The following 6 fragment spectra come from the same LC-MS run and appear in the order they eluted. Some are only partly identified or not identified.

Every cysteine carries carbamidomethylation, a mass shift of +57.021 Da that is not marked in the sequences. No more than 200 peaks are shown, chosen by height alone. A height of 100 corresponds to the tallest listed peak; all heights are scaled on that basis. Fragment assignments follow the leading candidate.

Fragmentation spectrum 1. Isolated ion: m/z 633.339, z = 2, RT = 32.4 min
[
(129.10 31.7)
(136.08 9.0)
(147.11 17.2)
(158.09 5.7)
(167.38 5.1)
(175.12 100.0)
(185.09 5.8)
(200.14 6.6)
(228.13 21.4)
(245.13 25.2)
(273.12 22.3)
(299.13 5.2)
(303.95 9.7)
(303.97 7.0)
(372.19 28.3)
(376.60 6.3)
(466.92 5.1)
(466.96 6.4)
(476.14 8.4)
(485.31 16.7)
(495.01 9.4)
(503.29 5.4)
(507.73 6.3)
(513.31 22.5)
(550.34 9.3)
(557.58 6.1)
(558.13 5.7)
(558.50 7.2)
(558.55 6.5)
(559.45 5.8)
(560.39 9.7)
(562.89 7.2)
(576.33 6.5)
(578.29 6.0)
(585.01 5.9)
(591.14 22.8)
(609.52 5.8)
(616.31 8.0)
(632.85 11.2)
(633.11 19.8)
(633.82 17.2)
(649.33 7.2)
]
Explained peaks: -
Top hit: unidentified

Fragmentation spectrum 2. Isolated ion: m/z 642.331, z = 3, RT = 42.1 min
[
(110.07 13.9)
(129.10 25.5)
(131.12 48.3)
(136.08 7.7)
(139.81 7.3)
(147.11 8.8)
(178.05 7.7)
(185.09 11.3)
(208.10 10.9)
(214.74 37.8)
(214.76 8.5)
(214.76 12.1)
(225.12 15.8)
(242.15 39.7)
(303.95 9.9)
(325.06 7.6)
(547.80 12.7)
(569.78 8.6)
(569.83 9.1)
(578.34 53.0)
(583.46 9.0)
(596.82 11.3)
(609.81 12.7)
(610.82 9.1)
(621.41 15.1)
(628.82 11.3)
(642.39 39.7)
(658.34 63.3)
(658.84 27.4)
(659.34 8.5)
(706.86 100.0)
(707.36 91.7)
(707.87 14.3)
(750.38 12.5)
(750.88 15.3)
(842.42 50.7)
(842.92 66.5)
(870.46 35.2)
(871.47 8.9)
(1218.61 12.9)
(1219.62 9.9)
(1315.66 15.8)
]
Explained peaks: 110.07 imm(H) | 185.09 internal PS | 225.12 b2-NH3 | 242.15 b2 | 609.81 y10^2+ | 658.34 y11^2+ | 658.84 y11^2+ M+1 | 659.34 y11^2+ M+2 | 706.86 y12^2+ | 707.36 y12^2+ M+1 | 707.87 y12^2+ M+2 | 750.38 y13^2+ | 750.88 y13^2+ M+1 | 842.42 y15^2+ | 842.92 y15^2+ M+1 | 870.46 y7 | 871.47 y7 M+1 | 1218.61 y10 | 1219.62 y10 M+1 | 1315.66 y11
Top hit: IQPSSPPPNHPSNHLFR
ID confidence: 0.90
Alternatives: n/a
Elemental formula: C86H129N27O24 | Intensity explained: 63% | Protein's organism: Mus musculus | Stretches of unproven order: I1-Q2, P3-S4, P8-H10, P11-R17

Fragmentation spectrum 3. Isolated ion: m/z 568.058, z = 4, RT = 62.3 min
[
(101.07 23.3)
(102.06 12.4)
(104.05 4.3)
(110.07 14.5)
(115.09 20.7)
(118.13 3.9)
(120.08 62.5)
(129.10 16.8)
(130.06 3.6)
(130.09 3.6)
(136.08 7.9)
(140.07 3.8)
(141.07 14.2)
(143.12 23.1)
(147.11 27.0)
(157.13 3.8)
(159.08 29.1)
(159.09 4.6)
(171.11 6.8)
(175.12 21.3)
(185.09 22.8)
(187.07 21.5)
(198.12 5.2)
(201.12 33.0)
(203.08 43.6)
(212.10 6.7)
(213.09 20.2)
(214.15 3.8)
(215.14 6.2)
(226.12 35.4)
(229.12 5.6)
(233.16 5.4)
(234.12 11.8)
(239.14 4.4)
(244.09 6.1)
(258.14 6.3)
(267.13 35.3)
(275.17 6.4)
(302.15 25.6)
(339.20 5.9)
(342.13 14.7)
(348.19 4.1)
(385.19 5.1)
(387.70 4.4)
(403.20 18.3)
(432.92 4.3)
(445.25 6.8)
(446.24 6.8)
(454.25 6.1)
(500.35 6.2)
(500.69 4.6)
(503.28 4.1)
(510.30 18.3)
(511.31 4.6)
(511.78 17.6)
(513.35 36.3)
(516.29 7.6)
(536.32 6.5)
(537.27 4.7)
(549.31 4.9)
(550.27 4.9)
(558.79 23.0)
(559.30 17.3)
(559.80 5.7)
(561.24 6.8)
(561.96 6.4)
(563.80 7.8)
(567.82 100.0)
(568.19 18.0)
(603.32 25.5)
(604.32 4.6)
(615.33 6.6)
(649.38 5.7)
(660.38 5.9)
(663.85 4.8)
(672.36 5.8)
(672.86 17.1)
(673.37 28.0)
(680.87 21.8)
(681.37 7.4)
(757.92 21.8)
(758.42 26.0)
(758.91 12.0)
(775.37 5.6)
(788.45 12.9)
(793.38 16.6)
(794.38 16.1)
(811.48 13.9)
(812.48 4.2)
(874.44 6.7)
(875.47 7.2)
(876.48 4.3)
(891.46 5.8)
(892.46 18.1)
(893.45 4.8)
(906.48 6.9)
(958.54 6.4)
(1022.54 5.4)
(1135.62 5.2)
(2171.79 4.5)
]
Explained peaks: 101.07 a1 | 104.05 imm(M) | 110.07 imm(H) | 120.08 imm(F) | 129.10 y1-H2O | 130.09 y1-NH3 | 147.11 y1 | 212.10 b2-H2O | 213.09 b2-NH3 | 339.20 internal PQL | 348.19 internal LFS | 446.24 b9-H2O^2+ | 454.25 y11^3+ | 511.78 y8^2+ | 513.35 y4 | 516.29 y13^3+ | 558.79 b11-H2O^2+ | 559.30 b11-H2O^2+ M+1 | 559.80 b11-H2O^2+ M+2 | 563.80 p-NH3^4+ | 615.33 b12-H2O^2+ | 660.38 y5 | 672.36 y11-NH3^2+ | 680.87 y11^2+ | 681.37 y11^2+ M+1 | 788.45 y6 | 793.38 b8-NH3 | 794.38 b8-NH3 M+1 | 811.48 y7-CH4SO | 812.48 y7-CH4SO M+1 | 875.47 y7 | 876.48 y7 M+1 | 891.46 b9-H2O | 892.46 b9-NH3 | 893.45 b9-NH3 M+1 | 958.54 y8-CH4SO | 1022.54 y8 | 1135.62 y9
Top hit: QTLVSHGSVPQLFSQM[Oxidation]PIRK
ID confidence: 0.90
Alternatives: n/a
Elemental formula: C100H165N29O29S | Intensity explained: 36% | Protein's organism: Mus musculus | Stretches of unproven order: Q1-G7, S8-V9, P10-Q11, P17-R19

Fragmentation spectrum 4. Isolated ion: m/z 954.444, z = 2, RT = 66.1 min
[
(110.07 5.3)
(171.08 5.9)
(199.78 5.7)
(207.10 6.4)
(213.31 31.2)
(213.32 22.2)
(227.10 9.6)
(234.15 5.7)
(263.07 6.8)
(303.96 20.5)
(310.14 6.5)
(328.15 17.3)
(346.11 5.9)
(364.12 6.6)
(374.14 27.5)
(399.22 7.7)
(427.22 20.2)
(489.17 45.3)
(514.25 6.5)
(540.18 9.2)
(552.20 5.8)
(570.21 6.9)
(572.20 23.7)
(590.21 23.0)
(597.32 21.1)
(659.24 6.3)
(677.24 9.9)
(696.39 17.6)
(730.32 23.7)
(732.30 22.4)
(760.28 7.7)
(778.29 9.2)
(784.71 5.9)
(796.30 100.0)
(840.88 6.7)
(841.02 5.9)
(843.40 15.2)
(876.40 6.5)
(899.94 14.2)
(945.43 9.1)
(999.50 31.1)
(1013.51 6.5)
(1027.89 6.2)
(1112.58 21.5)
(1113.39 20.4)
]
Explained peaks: 207.10 y2 | 310.14 internal PTE-H2O | 328.15 internal PTE | 346.11 internal M[Oxidation]DT-H2O | 364.12 internal M[Oxidation]DT | 374.14 internal PEM[Oxidation] | 427.22 internal VPTE | 489.17 internal PEM[Oxidation]D | 514.25 internal PTEVS | 552.20 y5-H2O | 570.21 y5 | 590.21 internal PEM[Oxidation]DT | 597.32 b6 | 677.24 internal PEM[Oxidation]DTS | 696.39 b7 | 732.30 y7-CH4SO | 778.29 y7-H2O | 796.30 y7 | 945.43 p-H2O^2+ | 999.50 b10 | 1112.58 b11
Top hit: LGVPTEVSTDIPEM[Oxidation]DTST
ID confidence: 0.90
Alternatives: n/a
Elemental formula: C79H130N18O34S | Intensity explained: 60% | Stretches of unproven order: L1-E6, S8-D10, P12-E13, M14-T16, S17-T18

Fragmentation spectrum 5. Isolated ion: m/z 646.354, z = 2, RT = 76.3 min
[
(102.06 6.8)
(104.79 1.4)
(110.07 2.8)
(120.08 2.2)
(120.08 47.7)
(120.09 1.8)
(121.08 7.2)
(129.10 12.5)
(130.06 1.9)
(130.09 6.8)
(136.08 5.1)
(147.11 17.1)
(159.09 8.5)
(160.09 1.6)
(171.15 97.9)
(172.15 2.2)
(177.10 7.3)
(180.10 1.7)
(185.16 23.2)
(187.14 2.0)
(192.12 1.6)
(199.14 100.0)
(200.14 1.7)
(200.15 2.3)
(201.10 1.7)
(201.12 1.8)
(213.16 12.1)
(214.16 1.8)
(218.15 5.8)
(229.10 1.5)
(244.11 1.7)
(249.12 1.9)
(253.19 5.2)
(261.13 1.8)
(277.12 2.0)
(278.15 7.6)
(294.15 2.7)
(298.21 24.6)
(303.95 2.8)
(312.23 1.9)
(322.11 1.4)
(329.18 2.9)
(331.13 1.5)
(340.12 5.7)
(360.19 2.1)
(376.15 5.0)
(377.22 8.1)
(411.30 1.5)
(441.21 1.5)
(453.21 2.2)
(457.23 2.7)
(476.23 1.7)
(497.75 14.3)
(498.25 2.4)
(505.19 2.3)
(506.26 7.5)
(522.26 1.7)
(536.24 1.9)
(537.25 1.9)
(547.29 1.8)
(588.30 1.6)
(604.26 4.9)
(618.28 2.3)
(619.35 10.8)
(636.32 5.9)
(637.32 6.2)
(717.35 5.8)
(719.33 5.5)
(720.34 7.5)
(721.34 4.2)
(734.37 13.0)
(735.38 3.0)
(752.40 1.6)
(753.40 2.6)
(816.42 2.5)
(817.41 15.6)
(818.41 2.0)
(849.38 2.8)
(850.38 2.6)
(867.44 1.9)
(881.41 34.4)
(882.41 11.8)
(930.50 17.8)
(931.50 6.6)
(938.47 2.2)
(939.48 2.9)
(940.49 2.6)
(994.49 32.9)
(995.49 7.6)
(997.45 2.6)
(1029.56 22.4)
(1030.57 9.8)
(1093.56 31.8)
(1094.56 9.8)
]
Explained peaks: 102.06 imm(E) | 129.10 y1-H2O | 130.09 y1-NH3 | 147.11 y1 | 171.15 a2 | 172.15 a2 M+1 | 185.16 internal VL-CO | 199.14 b2 | 200.15 b2 M+1 | 213.16 internal VL | 214.16 internal VL M+1 | 261.13 y2-NH3 | 278.15 y2 | 298.21 b3 | 312.23 internal VVL | 360.19 y3-NH3 | 376.15 internal LM[Oxidation]D | 377.22 y3 | 411.30 b4 | 441.21 y7^2+ | 457.23 internal DLEV | 497.75 y8^2+ | 498.25 y8^2+ M+1 | 505.19 internal M[Oxidation]DLE | 506.26 y4 | 547.29 y9^2+ | 588.30 y10-NH3^2+ | 619.35 y5 | 717.35 y6-NH3 | 734.37 y6 | 735.38 y6 M+1 | 817.41 y7-CH4SO | 818.41 y7-CH4SO M+1 | 881.41 y7 | 882.41 y7 M+1 | 930.50 y8-CH4SO | 931.50 y8-CH4SO M+1 | 994.49 y8 | 995.49 y8 M+1 | 1029.56 y9-CH4SO | 1030.57 y9-CH4SO M+1 | 1093.56 y9 | 1094.56 y9 M+1
Top hit: VVVLM[Oxidation]DLEVMK
ID confidence: 0.99
Alternatives: n/a
Elemental formula: C57H102N12O17S2 | Intensity explained: 75% | Protein's organism: Mus musculus | Stretches of unproven order: none

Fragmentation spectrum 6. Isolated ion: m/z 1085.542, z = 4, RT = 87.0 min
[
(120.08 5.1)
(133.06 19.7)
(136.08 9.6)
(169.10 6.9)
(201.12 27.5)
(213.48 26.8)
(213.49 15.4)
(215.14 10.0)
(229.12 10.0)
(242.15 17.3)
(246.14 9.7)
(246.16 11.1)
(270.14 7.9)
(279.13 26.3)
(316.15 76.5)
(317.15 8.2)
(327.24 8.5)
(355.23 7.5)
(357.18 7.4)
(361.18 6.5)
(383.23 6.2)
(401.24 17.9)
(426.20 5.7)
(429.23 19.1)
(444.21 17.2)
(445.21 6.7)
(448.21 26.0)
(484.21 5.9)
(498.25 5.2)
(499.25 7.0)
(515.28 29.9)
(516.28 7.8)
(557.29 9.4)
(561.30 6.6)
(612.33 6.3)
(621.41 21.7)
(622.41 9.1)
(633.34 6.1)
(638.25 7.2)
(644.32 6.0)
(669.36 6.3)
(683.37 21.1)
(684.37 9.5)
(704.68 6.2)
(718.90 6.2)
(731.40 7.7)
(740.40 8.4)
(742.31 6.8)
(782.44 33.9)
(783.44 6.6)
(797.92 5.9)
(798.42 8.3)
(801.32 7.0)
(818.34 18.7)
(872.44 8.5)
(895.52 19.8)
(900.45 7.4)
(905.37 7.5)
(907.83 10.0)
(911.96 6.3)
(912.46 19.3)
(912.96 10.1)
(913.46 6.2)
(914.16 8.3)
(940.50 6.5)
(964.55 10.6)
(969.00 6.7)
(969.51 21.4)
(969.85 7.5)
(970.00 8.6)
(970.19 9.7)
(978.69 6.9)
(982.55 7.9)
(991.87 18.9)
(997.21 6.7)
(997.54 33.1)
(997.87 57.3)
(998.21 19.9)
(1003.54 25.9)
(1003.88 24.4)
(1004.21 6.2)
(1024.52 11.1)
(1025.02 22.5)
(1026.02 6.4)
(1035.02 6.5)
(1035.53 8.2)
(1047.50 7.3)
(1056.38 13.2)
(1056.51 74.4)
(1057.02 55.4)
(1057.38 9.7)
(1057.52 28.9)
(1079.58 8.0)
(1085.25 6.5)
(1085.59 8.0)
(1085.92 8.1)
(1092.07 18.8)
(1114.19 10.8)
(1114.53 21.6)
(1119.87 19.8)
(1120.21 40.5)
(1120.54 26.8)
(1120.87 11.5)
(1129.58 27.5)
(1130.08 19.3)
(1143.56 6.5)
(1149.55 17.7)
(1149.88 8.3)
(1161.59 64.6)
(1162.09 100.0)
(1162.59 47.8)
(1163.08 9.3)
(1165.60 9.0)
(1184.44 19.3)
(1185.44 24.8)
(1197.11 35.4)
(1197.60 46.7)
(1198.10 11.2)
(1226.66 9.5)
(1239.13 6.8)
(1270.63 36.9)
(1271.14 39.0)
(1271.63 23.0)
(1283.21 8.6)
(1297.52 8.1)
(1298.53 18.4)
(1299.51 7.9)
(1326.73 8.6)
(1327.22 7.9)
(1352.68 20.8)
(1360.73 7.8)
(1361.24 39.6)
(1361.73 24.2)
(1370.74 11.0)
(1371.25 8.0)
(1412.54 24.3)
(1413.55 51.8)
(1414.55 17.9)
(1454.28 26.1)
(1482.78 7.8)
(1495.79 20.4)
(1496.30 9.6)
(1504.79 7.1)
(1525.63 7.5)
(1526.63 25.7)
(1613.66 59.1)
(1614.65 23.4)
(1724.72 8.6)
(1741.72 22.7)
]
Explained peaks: 120.08 imm(F) | 136.08 imm(Y) | 242.15 b3 | 327.24 a4 | 355.23 b4 | 484.21 internal PGQNS | 612.33 b6 | 683.37 b7 | 684.37 b7 M+1 | 704.68 y18^3+ | 782.44 b8 | 783.44 b8 M+1 | 895.52 b9 | 964.55 b10-H2O | 982.55 b10 | 1024.52 y18-CH4SO^2+ | 1025.02 y18-CH4SO^2+ M+1 | 1056.51 y18^2+ | 1057.02 y18^2+ M+1 | 1057.52 y18^2+ M+2 | 1119.87 y30^3+ | 1120.21 y30^3+ M+1 | 1120.54 y30^3+ M+2 | 1120.87 y30^3+ M+3 | 1197.11 y21^2+ | 1197.60 y21^2+ M+1 | 1198.10 y21^2+ M+2 | 1270.63 y22^2+ | 1271.14 y22^2+ M+1 | 1360.73 b14-H2O
Top hit: LAGLEQAVLSPGQNSGNYFAPIPSEDHAENKVDILEM[Oxidation]LQK
ID confidence: 0.90
Alternatives: n/a
Elemental formula: C190H300N50O64S | Intensity explained: 25% | Protein's organism: Mus musculus | Stretches of unproven order: L1-G3, E5-Q6, P11-Y18, A20-I22, P23-K40

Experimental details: The origin of the sample is Mus musculus. The study seeks RNA-binding proteins that prefer m6A-modified RNA, using a biotinylated RNA bait from a known m6A site in the Dlg4 (PSD-95) mRNA 3'-UTR. Lysates of a mouse hippocampal cell line were pulled down with m6A-RNA, unmodified A-RNA or no RNA, and the eluates were compared by proteomics. Sample details: strain: mHippoE-2; material: hippocampal cell line lysate; extract: RNA pulldown, streptavidin-agarose, biotin elution. The digest was prepared with trypsin. The measurements were made on Q Exactive HF.